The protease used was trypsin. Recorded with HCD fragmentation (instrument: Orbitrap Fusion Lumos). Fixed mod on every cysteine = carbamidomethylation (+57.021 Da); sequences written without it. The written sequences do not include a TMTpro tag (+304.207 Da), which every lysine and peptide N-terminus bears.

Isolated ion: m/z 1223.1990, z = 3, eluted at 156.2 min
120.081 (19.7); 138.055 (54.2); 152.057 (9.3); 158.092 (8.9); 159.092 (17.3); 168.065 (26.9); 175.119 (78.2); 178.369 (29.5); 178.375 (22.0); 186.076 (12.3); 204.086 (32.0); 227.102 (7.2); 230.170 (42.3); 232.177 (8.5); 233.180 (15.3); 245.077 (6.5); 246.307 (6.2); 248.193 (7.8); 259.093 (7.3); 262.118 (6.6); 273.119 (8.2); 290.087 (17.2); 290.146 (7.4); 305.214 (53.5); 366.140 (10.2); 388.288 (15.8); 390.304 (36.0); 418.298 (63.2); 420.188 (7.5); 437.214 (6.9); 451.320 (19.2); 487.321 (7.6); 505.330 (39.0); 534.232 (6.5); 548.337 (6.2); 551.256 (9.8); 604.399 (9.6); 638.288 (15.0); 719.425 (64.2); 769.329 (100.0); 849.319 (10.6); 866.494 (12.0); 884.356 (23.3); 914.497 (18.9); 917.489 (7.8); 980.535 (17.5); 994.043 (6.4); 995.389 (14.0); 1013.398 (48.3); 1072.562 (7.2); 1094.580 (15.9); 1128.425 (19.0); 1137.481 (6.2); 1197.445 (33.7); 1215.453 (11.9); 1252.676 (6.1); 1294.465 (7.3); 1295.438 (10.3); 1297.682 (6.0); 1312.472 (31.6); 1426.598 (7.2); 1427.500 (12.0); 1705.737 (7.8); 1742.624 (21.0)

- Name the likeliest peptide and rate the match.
  LSVDFNNWKDWEDDS[+79.9663]DEDMSNFDR
ID confidence: near certain

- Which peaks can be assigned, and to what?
  769.329 y6; 175.119 y1; 719.425 b4; 418.298 b1; 305.214 cleaved tag; 1013.398 y8; 505.330 b2; 390.304 a1; 1197.445 y10-H3PO4; 1312.472 y11-H3PO4; 884.356 y7; 1742.624 y14-H3PO4; 120.081 Imm-F; 1128.425 y9; 914.497 b10(2+); 980.535 b6; 159.092 Imm-W; 1094.580 b7; 638.288 y5; 995.389 y8-H2O; 866.494 b5; 1427.500 y12-H3PO4; 551.256 y4; 604.399 b3; 158.092 y1-NH3; 273.119 y2-NH3; 487.321 b2-H2O; 420.188 y3-NH3; 290.146 y2; 437.214 y3; 262.118 internal-FN; 534.232 y4-NH3; 245.077 internal-ED; 548.337 internal-KD

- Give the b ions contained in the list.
  b1, b2, b3, b4, b5, b6, b7 and b10.

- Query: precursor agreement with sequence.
  +0.2 ppm, based on a calculated m/z of 1223.1987.